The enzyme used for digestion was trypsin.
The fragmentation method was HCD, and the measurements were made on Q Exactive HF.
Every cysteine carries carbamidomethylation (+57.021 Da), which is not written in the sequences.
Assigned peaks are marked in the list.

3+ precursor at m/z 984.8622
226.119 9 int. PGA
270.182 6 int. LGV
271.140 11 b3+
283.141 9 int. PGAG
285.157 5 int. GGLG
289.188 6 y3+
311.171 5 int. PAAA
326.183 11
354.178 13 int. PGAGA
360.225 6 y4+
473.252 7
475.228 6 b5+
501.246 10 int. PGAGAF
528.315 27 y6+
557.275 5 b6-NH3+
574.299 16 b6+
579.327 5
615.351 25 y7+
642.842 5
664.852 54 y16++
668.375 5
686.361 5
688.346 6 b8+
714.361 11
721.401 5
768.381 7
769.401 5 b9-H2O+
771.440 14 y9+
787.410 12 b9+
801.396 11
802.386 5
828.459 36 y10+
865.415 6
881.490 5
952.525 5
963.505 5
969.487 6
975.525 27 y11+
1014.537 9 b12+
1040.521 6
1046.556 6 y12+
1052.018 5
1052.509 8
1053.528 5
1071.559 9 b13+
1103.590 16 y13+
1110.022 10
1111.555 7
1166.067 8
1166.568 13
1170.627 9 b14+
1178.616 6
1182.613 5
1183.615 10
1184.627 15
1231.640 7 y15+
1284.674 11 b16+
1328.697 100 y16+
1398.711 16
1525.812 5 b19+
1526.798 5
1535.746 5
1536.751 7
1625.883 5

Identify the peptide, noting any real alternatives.
AAQFGVGGVGGLGVGGLGAVPGAGAFGGVSPAAAAK
P(correct): 99%
Competing matches: none close

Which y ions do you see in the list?
y3, y4, y6, y7, y9, y10, y11, y12, y13, y15 and y16.

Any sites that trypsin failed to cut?
It has none.

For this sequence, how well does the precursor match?
Against the calculated m/z of 984.8612, the error is +1.0 ppm.

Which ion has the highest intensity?
The peak at m/z 1328.697 is y16+: the last 16 residues (PGAGAFGGVSPAAAAK), charge 1+.